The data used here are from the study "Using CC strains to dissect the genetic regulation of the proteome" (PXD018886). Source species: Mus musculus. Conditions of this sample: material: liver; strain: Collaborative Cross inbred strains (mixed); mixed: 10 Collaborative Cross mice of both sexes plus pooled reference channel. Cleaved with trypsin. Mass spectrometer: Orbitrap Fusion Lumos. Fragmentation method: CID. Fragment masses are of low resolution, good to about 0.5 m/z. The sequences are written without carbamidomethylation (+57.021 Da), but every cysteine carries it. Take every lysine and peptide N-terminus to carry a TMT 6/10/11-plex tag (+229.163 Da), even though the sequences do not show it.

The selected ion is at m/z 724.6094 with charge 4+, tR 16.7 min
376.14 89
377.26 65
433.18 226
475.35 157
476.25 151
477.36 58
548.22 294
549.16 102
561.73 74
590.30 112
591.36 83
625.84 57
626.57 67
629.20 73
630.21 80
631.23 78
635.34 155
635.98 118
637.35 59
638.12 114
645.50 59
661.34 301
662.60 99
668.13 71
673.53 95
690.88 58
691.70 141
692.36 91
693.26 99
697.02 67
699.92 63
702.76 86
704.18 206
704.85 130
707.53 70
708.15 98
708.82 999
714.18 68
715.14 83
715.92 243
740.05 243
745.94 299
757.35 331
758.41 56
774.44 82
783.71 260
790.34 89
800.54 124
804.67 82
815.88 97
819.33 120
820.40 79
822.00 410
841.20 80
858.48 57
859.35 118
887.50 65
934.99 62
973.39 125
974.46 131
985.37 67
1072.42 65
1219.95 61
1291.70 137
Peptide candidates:
- LQNGDLDHM[+15.9949]IPQHCNSELDGK, confident
Modifications: oxidation on M9 | Elemental formula: C115[13C]8H197N33[15N]2O41S2 | Calculated monoisotopic mass: 2894.4057 Da | Precursor error: +1.0 ppm | Explained intensity: 46% | Protein match: Metal cation symporter ZIP14 (Slc39a14, Q75N73) | Measured neutral mass: 2894.408 Da
Explained peaks: {"y10 2+": 708.82, "b19 3+": 822.00, "b5 or y11 2+": 757.35, "y4": 661.34, "y3": 548.22, "y2": 433.18, "b9 2+": 635.34, "b10 2+": 691.70, "y7-NH3": 974.46, "y7-H2O": 973.39, "y6-H2O": 859.35, "y3 isotope": 549.16, "y1": 376.14, "y5": 790.34, "b16 3+": 702.76, "b12 2+": 804.67, "b8 2+": 561.73, "b7": 985.37, "y13 2+": 887.50, "y10-H2O 2+": 699.92}